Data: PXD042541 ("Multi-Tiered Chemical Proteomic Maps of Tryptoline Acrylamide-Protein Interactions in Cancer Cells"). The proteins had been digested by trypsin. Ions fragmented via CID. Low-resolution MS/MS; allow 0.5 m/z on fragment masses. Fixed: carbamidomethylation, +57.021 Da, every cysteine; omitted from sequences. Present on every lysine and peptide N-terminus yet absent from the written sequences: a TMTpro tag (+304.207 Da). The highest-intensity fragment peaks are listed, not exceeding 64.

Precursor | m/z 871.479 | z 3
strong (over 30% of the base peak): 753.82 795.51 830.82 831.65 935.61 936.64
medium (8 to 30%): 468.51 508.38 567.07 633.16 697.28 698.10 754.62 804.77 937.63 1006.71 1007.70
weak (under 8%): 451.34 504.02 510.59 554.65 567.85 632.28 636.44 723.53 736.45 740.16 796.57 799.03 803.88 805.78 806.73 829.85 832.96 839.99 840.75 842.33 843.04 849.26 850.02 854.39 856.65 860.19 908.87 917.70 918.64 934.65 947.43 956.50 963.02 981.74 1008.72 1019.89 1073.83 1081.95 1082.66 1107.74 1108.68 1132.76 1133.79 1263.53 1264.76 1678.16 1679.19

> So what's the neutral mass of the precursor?
The calculation (m/z − 1.00728) × 3 returns 2611.415 Da.

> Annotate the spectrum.
451.34 -> y1, 508.38 -> y2, 636.44 -> y3, 723.53 -> y4, 935.61 -> y6, 468.51 -> y6^2, 1006.71 -> y7, 504.02 -> y7^2, 1107.74 -> y8, 1132.76 -> b8, 567.07 -> b8^2, 697.28 -> b10^2, 753.82 -> b11^2, 1678.16 -> b13, 918.64 -> y6-17, 830.82 -> b13-18^2, 936.64 -> y6 isotope, 1007.70 -> y7 isotope, 1133.79 -> b8 isotope

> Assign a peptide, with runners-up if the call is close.
GTSLENLIMEITAPDSQGK
Conf.: almost certain
Other possibilities: none

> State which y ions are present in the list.
y1, y2, y3, y4, y6, y7 and y8.

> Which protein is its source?
Microtubule-actin cross-linking factor 1, isoforms 1/2/3/4/5 (MACF1, Q9UPN3), residues 4390 to 4408.